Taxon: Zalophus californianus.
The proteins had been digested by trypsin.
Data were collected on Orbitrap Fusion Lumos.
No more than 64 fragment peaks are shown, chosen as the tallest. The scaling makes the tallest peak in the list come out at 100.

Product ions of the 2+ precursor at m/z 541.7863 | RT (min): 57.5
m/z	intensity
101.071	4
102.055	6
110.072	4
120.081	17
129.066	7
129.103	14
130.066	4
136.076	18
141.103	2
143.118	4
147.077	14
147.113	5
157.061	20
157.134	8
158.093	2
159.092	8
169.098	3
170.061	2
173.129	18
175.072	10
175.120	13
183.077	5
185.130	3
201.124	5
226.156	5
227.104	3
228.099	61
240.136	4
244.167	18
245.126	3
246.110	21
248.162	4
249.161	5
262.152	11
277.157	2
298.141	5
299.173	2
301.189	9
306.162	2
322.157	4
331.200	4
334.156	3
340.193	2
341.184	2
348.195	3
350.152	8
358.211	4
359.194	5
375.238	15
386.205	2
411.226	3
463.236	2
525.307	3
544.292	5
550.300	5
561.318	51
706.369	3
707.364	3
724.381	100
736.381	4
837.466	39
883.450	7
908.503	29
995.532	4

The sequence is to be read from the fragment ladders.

Neutral precursor mass: 1081.558 Da, from m/z 541.7863 at charge 2+.

y ions in order from the C-terminus, measured from water plus a proton (19.018):
y1 175.120: +156.102 = R
y2 262.152: +87.032 = S
y3 375.238: +113.086 = L/I
y4 561.318: +186.080 = W
y5 724.381: +163.063 = Y
y6 837.466: +113.085 = L/I
y7 908.503: +71.037 = A
y8 995.532: +87.029 = S
MH+ minus the last y ion: 87.03 = S

b series, N-terminal end first, starting from the mass of a proton (1.007):
b2 175.072: +174.065 = a gap consistent with S + S
b3 246.110: +71.038 = A
b4 359.194: +113.084 = L/I

Calculated mass 1081.556 Da; matched peptide SSALYWLSR. Telling L from I takes more than these masses.

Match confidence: 0.99
Marked peaks:
136.08  Y immonium
147.08  a2
157.06  b2-H2O
157.13  internal AL-CO
158.09  y1-NH3
159.09  W immonium
173.13  internal LS-CO
175.07  b2
175.12  y1
185.13  internal AL
201.12  internal LS
228.10  b3-H2O
245.13  y2-NH3
246.11  b3
249.16  internal LY-CO
262.15  y2
277.16  internal LY
322.16  internal YW-CO
331.20  a4
341.18  b4-H2O
348.20  internal ALY
350.15  internal YW
358.21  y3-NH3
359.19  b4
375.24  y3
463.24  internal LYW
544.29  y4-NH3
561.32  y4
706.37  y5-H2O
724.38  y5
837.47  y6
908.50  y7
995.53  y8